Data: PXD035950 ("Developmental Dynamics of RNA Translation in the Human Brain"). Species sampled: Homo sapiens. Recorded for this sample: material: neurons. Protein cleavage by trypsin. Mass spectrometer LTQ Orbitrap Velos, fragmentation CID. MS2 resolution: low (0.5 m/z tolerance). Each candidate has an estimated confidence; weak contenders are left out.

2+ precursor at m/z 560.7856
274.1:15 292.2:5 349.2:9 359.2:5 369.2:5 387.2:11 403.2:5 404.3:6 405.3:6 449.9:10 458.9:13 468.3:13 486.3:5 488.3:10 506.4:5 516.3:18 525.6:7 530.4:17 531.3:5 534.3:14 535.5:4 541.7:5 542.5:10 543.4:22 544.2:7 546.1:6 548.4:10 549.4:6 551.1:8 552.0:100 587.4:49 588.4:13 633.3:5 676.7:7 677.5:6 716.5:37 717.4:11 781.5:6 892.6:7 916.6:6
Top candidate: GFSIEGPSQAK
ID confidence: very strong, 99%
Molecular formula: C49H77N13O17 | Error: +0.5 ppm | Matched intensity: 65% | Protein match: Filamin-C (FLNC, Q14315) | Protein's organism: Homo sapiens | Neutral mass: 1119.557 Da
Peak assignments:
| m/z | ion |
|---|---|
| 274.1 | b3-H2O |
| 292.2 | b3 |
| 387.2 | b4-H2O |
| 449.9 | y9-H2O++ |
| 458.9 | y9++ |
| 506.4 | a5 |
| 516.3 | b5-H2O |
| 530.4 | y5 |
| 531.3 | y5 iso1 |
| 534.3 | b5 |
| 552.0 | precursor-H2O++ |
| 587.4 | y6 |
| 588.4 | y6 iso1 |
| 716.5 | y7 |
| 717.4 | y7 iso1 |
| 916.6 | y9 |